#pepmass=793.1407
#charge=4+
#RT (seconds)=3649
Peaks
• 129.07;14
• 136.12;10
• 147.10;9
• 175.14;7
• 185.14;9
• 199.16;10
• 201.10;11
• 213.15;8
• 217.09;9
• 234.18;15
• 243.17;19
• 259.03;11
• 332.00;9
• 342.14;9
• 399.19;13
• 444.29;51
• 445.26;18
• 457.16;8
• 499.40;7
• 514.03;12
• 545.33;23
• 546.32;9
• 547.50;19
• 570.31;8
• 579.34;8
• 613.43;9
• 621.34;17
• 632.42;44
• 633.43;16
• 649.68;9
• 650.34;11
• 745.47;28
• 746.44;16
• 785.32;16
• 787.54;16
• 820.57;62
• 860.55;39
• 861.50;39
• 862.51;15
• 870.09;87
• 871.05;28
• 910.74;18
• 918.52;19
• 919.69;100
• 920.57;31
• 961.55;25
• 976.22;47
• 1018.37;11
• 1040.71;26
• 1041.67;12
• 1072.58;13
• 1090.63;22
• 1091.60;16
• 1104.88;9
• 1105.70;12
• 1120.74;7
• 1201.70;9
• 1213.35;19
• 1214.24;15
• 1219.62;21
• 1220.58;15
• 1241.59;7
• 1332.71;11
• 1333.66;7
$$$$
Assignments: [(147.10, "y1 +K"), (234.18, "y2 +S"), (444.29, "y4 +PL"), (545.33, "y5 +T"), (632.42, "y6 +S"), (745.47, "y7 +L"), (860.55, "y8 +D"), (961.55, "y9 +T"), (1090.63, "y10 +E"), (1219.62, "y11 +E"), (1332.71, "y12 +I"), (514.03, "b10++"), (1241.59, "b12 +SQ"), (621.34, "b12++"), (820.57, "b16++"), (547.50, "b16+++"), (870.09, "b17++ +V"), (919.69, "b18++ +V"), (976.22, "b19++ +I"), (1040.71, "b20++ +E"), (1213.35, "b23++ +ETD"), (129.07, "y1-H2O"), (1201.70, "y11-H2O"), (199.16, "b2-NH3"), (1072.58, "y20++ or y10-H2O"), (445.26, "y4 13C"), (546.32, "y5 13C"), (633.43, "y6 13C"), (746.44, "y7 13C"), (1091.60, "y10 13C"), (1220.58, "y11 13C"), (1333.66, "y12 13C")]
Suggested sequence: SKTHDGLSEASQGPEDVVIEETDLSTPLSK
Confidence: 99%
Modifications: none; Formula: C133H217N35O54; Monoisotopic mass: 3168.5310 Da; Precursor mass error: +0.8 ppm; Backbone bonds with an ion: 15 of 29; Taxon: Mus musculus; Precursor neutral mass: 3168.534 Da

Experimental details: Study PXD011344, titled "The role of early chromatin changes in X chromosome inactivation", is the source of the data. The origin of the sample is Mus musculus. Sample conditions: strain: TX1072 female embryonic stem cell line or derived clone; material: embryonic stem cell nuclear extract; extract: anti-FLAG immunoprecipitation, on-bead digest. Digestion protease: trypsin. Setup: Orbitrap Fusion, HCD. Fragments were measured at unit resolution, so match them within 0.5 m/z.